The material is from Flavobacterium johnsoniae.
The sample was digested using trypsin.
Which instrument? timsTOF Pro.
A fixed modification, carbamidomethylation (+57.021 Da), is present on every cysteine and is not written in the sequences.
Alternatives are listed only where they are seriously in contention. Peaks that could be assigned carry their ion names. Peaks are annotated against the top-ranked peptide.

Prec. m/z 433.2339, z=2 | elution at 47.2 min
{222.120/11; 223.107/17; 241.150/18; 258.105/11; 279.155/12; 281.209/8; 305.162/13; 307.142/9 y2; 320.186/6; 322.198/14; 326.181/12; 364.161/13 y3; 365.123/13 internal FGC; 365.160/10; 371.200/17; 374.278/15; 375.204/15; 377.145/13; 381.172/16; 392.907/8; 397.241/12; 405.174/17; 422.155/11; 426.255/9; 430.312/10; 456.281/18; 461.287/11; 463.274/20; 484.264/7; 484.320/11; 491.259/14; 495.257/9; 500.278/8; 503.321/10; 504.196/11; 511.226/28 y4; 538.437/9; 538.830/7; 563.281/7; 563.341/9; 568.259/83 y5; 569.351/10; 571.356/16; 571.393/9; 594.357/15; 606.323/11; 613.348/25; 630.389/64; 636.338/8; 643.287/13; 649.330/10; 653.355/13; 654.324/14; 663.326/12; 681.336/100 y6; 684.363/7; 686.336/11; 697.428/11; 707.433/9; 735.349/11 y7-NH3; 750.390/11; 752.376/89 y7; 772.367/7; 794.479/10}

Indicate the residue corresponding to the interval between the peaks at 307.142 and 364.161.
The observed gap, 57.019, agrees with the residue mass of glycine (G), 57.021.

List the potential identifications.
1. IALGFGCK | 0.99

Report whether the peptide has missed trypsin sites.
No missed cleavages.

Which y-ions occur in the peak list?
y2, y3, y4, y5, y6 and y7.

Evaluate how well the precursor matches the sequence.
The error is +0.6 ppm relative to the theoretical m/z of 433.2337.

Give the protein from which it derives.
Hydroxyacid dehydrogenase (BKM63_10690, A0A1J7C8T3), residues 164 to 171 (not unique: other genes encoding it, 1).